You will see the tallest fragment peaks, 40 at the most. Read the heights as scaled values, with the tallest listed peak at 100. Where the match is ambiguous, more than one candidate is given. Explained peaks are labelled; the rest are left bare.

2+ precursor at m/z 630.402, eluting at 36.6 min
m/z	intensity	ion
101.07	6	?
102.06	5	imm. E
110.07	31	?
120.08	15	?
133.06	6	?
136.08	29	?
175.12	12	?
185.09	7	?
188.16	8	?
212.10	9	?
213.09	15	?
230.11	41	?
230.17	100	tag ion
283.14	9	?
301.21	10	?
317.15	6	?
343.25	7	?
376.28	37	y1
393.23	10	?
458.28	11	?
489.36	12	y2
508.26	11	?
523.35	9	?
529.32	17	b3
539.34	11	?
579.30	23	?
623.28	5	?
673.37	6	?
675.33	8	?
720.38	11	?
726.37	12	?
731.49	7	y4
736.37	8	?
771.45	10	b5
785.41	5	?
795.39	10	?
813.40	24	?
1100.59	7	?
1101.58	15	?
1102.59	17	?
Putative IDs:
- [TMT6plex]-PTTLELK[TMT6plex]	50%
- [TMT6plex]-AIDLEIK[TMT6plex]	10%
- anything else	40%
Precursor neutral mass: 1258.789 Da

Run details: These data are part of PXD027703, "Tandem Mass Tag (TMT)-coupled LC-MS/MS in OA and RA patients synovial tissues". Biological source: Homo sapiens. Experimental condition: run type: fraction series; material: synovial tissue; mixed groups: rheumatoid arthritis pools and osteoarthritis pools; extract: high pH reversed-phase peptide fraction. Protease for the digest: trypsin. The spectra come from Q Exactive, and fragmentation was by HCD.